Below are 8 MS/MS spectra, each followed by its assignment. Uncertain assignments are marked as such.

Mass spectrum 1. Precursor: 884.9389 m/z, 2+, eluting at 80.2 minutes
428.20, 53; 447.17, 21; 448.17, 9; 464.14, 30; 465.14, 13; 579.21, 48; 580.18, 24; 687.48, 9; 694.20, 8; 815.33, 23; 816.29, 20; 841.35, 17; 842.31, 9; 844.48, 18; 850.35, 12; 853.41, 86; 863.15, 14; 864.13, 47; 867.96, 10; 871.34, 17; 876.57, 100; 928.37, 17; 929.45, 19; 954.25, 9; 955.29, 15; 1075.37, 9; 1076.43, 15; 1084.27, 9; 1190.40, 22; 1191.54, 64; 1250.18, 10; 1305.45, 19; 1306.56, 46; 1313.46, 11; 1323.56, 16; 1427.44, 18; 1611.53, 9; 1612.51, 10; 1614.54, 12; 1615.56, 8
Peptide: (tmt)-LNTQEIFDDW(diox)AR - about even, 40%
Fragment matches:
464.14: y3
579.21: y4
694.20: y5
841.35: y6
954.25: y7
815.33: b5
928.37: b6
1075.37: b7
1190.40: b8
1305.45: b9
447.17: y3-NH3
448.17: y3-NH3 iso1
580.18: y4 iso1
842.31: y6 iso1

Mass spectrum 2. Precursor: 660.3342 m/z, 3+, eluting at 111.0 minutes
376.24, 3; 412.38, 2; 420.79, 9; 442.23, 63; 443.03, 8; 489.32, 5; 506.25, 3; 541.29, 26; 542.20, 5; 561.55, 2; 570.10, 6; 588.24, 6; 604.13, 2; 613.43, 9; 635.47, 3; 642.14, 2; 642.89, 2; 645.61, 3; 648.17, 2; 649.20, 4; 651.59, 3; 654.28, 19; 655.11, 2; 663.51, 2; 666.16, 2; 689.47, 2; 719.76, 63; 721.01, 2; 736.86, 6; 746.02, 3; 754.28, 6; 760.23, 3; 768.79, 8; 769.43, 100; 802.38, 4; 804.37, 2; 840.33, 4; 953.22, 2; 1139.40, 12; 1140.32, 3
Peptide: (tmt)-LYC(cam)N(deam)GDGEWLVPIGR - highly likely, 90%
Chemical formula: C86[13C]4H136N21[15N]O26S
Error: -0.7 ppm
Bond coverage: 5 of 14
Organism: Mus musculus
Fragment matches:
442.23: y4
541.29: y5
840.33: y7
420.79: y7²⁺
506.25: b2
953.22: b6
1139.40: b8
570.10: b8²⁺
719.76: b10²⁺
769.43: b11²⁺
542.20: y5 iso1
1140.32: b8 iso1

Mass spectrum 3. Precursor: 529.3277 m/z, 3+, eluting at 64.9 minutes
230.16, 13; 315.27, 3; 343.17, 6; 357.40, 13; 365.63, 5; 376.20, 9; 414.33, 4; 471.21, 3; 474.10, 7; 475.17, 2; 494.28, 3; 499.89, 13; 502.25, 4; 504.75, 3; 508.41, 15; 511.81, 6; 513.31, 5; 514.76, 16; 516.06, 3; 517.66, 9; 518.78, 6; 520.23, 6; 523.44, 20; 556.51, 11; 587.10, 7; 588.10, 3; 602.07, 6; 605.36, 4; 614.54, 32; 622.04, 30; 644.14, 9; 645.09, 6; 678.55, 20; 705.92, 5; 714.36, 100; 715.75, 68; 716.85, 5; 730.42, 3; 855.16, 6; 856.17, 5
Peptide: (tmt)-LMLGPNPTRK(tmt) isolated at M+1 - almost certain, 99%
Chemical formula: C65[13C]8H127N17[15N]2O17S
Bond coverage: 6 of 9
Organism: Mus musculus
Fragment matches:
376.20: y1
730.42: y4
471.21: y6²⁺
499.89: y7²⁺
556.51: y8²⁺
622.04: y9²⁺
343.17: b1
474.10: b2
587.10: b3
644.14: b4
855.16: b6
605.36: b9²⁺
475.17: b2 iso1
588.10: b3 iso1

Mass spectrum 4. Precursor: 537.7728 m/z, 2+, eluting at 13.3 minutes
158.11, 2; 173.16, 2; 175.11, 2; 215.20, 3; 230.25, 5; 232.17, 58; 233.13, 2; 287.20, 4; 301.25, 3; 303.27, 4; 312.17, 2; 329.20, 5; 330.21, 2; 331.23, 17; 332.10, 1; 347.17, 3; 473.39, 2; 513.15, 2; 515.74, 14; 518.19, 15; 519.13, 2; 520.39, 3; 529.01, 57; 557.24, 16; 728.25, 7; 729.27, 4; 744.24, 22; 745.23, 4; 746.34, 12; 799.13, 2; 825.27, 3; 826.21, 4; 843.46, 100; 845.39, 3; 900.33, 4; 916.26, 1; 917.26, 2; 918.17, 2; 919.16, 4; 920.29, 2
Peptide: (tmt)-TPEGNN(deam)GR - almost certain, 99%
Chemical formula: C40[13C]4H72N13[15N]O17
Error: +0.6 ppm
Bond coverage: 5 of 7
Organism: Mus musculus
Fragment matches:
175.11: y1
232.17: y2
347.17: y3
518.19: y5
744.24: y7
331.23: b1
557.24: b3
728.25: b5
843.46: b6
900.33: b7
215.20: y2-NH3
329.20: y3-H2O
825.27: b6-H2O
826.21: b6-NH3
303.27: a1
529.01: precursor-H2O²⁺
519.13: y5 iso1
729.27: b5 iso1
745.23: y7 iso1

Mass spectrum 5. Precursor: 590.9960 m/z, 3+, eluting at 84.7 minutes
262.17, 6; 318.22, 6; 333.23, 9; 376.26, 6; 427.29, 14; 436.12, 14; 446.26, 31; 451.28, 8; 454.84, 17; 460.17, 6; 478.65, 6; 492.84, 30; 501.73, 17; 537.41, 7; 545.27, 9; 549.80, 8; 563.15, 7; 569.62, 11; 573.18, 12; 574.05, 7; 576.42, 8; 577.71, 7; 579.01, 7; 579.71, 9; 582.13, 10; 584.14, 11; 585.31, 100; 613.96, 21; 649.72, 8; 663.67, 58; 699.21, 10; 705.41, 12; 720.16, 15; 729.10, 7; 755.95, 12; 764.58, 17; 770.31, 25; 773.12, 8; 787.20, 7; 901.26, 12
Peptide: (tmt)-LAAVDAT(-h2o)MNQVLASR - more likely than not, 70%; or (tmt)-LAAVD(-h2o)ATMNQVLASR - less likely, 15%
Organism: Mus musculus
Fragment matches, assuming the first:
262.17: y2
333.23: y3
446.26: y4
545.27: y5
787.20: y7
501.73: y9²⁺
584.14: b4
699.21: b5
770.31: b6
427.29: b7²⁺
492.84: b8²⁺
549.80: b9²⁺
613.96: b10²⁺
663.67: b11²⁺
720.16: b12²⁺

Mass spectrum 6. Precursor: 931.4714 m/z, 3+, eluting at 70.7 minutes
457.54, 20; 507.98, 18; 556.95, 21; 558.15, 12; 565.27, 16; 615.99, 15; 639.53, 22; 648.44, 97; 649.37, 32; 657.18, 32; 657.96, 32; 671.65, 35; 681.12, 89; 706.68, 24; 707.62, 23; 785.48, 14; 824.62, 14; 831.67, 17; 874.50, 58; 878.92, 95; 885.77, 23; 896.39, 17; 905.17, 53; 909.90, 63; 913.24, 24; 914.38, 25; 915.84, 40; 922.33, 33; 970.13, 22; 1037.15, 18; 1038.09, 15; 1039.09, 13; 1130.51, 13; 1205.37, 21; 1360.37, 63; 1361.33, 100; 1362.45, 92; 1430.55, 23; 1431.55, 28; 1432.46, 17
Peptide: (tmt)-TININQTDTTVPLLSDC(cam)AEYHR isolated at M+2 - highly likely, 90%
Chemical formula: C116[13C]4H193N32[15N]O41S
Bond coverage: 5 of 21
Fragment matches:
1037.15: y8
1360.37: y11
681.12: y11²⁺
831.67: y14²⁺
785.48: b5
913.24: b6
565.27: b8²⁺
1430.55: b11
896.39: b6-NH3
706.68: b11-H2O²⁺

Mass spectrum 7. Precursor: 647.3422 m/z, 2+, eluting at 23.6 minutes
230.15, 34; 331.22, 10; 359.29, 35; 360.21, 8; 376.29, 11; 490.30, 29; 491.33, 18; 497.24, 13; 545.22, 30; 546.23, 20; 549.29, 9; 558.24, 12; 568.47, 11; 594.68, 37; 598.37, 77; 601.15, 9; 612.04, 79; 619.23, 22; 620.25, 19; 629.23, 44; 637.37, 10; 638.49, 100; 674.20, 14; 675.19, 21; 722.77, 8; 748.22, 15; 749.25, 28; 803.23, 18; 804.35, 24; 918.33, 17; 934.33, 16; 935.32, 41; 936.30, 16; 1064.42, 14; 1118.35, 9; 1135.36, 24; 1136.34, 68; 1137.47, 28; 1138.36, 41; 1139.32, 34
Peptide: (tmt)-EGEEENK(tmt) isolated at M+1 - almost certain, 98%
Chemical formula: C48[13C]8H91N11[15N]2O21
Bond coverage: 5 of 6
Organism: Mus musculus
Fragment matches:
376.29: y1
490.30: y2
619.23: y3
748.22: y4
934.33: y6
359.29: b1
545.22: b3
674.20: b4
803.23: b5
331.22: a1
360.21: b1 iso1

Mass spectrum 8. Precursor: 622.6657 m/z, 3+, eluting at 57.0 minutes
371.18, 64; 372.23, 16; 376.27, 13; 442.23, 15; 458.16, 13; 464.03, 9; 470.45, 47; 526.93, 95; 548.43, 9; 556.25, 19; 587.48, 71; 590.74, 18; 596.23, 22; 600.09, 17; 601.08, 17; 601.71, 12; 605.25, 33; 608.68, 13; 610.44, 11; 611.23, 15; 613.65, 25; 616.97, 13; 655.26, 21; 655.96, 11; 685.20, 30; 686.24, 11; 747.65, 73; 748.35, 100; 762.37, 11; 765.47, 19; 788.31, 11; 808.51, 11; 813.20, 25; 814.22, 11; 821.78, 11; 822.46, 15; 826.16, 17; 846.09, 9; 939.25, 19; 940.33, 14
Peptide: (tmt)-C(cam)SSYVLLQENAPVR isolated at M+1 - almost certain, 99%
Chemical formula: C78[13C]4H134N21[15N]O25S
Bond coverage: 8 of 13
Organism: Mus musculus
Fragment matches:
371.18: y3
442.23: y4
556.25: y5
685.20: y6
813.20: y7
826.16: b5
939.25: b6
526.93: b7²⁺
590.74: b8²⁺
655.26: b9²⁺
748.35: b11²⁺
846.09: b13²⁺
372.23: y3 iso1
686.24: y6 iso1
814.22: y7 iso1
940.33: b6 iso1

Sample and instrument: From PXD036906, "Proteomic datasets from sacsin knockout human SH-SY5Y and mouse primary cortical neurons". Species of origin: Mus musculus. Proteolysis: trypsin. Which fragmentation method? CID. Low-resolution MS/MS; allow 0.5 m/z on fragment masses.